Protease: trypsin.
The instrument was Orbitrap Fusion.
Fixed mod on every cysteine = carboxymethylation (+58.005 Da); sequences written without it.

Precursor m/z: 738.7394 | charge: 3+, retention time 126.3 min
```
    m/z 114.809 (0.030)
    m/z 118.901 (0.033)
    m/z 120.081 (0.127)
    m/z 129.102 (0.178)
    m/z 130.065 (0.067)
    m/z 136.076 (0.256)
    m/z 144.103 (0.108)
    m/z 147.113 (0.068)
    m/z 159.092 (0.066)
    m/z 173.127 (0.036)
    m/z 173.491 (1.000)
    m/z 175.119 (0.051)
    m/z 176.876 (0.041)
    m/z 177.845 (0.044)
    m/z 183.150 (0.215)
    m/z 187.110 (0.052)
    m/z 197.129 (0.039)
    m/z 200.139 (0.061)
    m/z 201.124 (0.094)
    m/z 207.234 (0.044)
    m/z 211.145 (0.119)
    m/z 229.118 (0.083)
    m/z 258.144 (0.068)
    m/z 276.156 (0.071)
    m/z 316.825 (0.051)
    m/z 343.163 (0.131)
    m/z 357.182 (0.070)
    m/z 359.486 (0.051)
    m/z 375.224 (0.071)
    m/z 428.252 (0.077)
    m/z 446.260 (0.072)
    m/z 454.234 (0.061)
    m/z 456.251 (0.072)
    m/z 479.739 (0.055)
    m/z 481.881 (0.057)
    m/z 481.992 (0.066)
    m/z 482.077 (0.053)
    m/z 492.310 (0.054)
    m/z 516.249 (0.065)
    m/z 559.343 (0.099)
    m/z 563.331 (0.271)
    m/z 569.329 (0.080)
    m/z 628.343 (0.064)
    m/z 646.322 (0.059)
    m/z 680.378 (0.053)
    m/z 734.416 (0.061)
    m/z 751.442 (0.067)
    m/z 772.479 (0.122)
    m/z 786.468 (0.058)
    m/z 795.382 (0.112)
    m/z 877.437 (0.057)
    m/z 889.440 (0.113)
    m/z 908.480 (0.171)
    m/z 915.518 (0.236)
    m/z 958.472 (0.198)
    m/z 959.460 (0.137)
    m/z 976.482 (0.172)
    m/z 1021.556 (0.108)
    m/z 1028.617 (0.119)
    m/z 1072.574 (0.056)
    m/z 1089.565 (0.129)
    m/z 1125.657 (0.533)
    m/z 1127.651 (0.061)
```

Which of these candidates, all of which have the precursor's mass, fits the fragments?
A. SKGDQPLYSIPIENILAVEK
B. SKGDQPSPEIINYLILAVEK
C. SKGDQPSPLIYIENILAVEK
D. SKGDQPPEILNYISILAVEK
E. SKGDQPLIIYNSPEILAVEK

Option: A; peptide: SKGDQPLYSIPIENILAVEK.

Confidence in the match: 99%
Explained peaks:
147.11 y1
276.16 y2
375.22 y3
446.26 y4
559.34 y5
786.47 y7
915.52 y8
1028.62 y9
1125.66 y10
563.33 y10(2+)
516.25 b5
889.44 b8
976.48 b9
1089.57 b10
129.10 y1-H2O
258.14 y2-H2O
130.07 y2-NH3(2+)
428.25 y4-H2O
958.47 b9-H2O
959.46 b9-NH3
479.74 b9-H2O(2+)
173.13 internal SI-CO
183.15 internal PL-CO
201.12 internal SI
211.15 internal PL
229.12 internal VE
454.23 internal DQPL
136.08 imm. Y